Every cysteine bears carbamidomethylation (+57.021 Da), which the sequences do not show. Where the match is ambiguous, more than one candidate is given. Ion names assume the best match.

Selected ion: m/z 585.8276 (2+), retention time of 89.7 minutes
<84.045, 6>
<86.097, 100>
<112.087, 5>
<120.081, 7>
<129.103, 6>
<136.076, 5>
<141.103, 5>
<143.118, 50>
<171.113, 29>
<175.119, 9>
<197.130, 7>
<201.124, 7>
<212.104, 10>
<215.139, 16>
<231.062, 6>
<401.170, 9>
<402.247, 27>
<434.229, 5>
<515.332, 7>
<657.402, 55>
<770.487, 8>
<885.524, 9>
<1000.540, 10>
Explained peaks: 86.097 is imm(L/I); 657.402 is y7+; 143.118 is a2+; 171.113 is b2+; 402.247 is y4+; 1000.540 is y10+; 401.170 is b4+; 175.119 is y1+; 885.524 is y9+; 770.487 is y8+; 515.332 is y5+; 231.062 is DD internal; 112.087 is imm(R-NH3)
Top candidate: GLDDLAALGLGR (confidence 99%)
PTMs: none; Intensity explained: 81%; Bond coverage: 7 of 11; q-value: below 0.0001; Source protein: Galactose-1-phosphate uridylyltransferase (galT, A0A4Y4BC72); Order not shown by the fragments: G1-L2, G9-G11

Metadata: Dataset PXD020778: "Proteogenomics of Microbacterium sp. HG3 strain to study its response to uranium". Source species: Microbacterium sp. Sample conditions: strain: HG3. Protease for the digest: trypsin. These spectra were measured on Q Exactive HF.